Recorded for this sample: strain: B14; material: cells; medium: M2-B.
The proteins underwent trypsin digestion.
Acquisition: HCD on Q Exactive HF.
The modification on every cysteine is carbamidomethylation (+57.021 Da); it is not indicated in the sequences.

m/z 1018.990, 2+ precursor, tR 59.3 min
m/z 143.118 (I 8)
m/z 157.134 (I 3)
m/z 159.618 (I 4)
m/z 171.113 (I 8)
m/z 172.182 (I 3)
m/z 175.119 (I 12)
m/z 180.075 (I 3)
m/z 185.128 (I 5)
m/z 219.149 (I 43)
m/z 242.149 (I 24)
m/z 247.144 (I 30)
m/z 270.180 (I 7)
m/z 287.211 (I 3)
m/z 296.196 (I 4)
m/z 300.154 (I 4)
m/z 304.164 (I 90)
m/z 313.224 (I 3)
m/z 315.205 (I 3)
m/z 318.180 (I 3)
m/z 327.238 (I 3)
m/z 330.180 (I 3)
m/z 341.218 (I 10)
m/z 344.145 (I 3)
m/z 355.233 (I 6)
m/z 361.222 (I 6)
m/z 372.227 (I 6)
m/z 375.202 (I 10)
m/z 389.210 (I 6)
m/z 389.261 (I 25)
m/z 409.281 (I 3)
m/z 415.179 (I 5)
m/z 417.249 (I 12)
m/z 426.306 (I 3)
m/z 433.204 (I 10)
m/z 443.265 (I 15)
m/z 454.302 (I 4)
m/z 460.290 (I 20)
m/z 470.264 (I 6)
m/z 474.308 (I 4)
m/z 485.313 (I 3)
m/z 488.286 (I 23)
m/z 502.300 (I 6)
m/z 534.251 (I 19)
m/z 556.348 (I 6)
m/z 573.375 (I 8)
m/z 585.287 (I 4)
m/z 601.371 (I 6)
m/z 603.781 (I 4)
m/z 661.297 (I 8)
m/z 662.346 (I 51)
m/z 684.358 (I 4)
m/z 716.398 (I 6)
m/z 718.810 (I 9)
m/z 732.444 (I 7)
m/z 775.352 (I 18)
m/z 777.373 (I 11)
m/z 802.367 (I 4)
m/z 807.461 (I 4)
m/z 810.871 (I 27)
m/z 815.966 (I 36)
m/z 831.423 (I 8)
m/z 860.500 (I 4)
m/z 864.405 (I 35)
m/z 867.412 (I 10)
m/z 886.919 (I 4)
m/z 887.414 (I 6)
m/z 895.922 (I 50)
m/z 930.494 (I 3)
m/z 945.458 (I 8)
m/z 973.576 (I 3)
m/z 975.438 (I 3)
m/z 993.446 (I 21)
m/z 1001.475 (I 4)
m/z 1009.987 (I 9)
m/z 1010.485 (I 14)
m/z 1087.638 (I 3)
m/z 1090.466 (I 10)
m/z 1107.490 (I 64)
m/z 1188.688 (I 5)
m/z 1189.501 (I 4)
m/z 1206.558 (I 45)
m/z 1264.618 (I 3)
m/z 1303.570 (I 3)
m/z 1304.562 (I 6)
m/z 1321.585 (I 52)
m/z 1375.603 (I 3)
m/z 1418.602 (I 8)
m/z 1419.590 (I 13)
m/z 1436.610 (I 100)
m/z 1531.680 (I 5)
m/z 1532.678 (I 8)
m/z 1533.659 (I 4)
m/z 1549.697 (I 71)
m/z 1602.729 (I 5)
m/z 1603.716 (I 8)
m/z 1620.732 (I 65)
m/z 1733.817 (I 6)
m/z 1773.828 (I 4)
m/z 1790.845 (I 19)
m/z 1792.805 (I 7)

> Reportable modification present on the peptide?
Nope.

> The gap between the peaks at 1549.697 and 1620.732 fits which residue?
The interval measures 71.035 and matches alanine (A), residue mass 71.037.

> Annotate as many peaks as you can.
175.119: y1 +R
433.204: y3 +EE
534.251: y4 +T
662.346: y5 +K
777.373: y6 +D
864.405: y7 +S
993.446: y8 +E
1107.490: y9 +N
1206.558: y10 +V
603.781: y10++
1321.585: y11 +D
661.297: y11++
1436.610: y12 +D
718.810: y12++
1549.697: y13 +L
775.352: y13++
1620.732: y14 +A
810.871: y14++
1790.845: y16 +GL
895.922: y16++
945.458: y17++ +V
247.144: b2 +FV
304.164: b3 +G
417.249: b4 +L
488.286: b5 +A
601.371: b6 +L
716.398: b7 +D
831.423: b8 +D
930.494: b9 +V
1733.817: b16
867.412: b16++
975.438: y8-H2O
1090.466: y9-NH3
1303.570: y11-H2O
1304.562: y11-NH3
1418.602: y12-H2O
1419.590: y12-NH3
1531.680: y13-H2O
1532.678: y13-NH3
1602.729: y14-H2O
1603.716: y14-NH3
886.919: y16-H2O++
887.414: y16-NH3++
219.149: a2
460.290: a5
573.375: a6
1009.987: precursor-H2O++
1010.485: precursor-NH3++
143.118: internal GL-CO
157.134: internal LA-CO
171.113: internal GL
185.128: internal LA
242.149: internal GLA
270.180: internal VGL
300.154: internal ALD
341.218: internal VGLA
344.145: internal LDD
355.233: internal GLAL
415.179: internal ALDD

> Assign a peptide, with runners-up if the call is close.
FVGLALDDVNESDKTEER [almost certain]

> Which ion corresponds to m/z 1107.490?
m/z 1107.490 is assigned as y9, that is, the last 9 residues (NESDKTEER), charge 1+.

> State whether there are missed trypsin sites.
Missed cleavage count: 1; located after K14.

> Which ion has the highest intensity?
m/z 1436.610 is labelled y12, which refers to the last 12 residues (DDVNESDKTEER), charge 1+.

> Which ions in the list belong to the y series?
y1, y3, y4, y5, y6, y7, y8, y9, y10, y11, y12, y13, y14, y16 and y17.